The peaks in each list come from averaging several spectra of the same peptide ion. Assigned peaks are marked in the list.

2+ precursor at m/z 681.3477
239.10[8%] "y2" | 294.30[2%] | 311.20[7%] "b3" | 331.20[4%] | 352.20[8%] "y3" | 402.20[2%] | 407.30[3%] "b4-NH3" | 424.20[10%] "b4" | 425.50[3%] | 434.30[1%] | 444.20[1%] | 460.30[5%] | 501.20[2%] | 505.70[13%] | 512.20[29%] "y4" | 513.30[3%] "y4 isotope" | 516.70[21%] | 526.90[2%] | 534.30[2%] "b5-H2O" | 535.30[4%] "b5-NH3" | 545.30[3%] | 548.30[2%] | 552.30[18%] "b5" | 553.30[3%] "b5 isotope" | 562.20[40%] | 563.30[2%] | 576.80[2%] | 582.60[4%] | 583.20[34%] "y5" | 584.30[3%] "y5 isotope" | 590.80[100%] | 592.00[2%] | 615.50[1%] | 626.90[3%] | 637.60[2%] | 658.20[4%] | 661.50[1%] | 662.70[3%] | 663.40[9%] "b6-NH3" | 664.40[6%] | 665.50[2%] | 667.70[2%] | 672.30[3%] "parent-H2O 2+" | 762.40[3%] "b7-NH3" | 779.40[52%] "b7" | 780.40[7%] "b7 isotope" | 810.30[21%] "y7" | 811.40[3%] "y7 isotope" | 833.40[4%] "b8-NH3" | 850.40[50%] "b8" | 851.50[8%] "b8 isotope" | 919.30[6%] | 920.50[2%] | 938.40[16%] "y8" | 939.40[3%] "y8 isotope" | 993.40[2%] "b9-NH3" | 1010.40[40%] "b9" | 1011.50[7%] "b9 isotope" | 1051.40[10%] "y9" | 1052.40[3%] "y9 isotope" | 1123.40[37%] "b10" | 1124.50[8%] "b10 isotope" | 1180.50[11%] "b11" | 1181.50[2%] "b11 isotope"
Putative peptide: NPVLQQVAC(+57.02)LGY (99%)
Calculated mass: 1360.6809 Da; Intensity explained: 64%; Protein's organism: Gallus gallus; Residues whose order the peaks leave open: N1-V3, Q6-V7

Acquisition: The sample derives from Gallus gallus. Dissociation method: CID. Fragment m/z values are accurate only to about 0.5.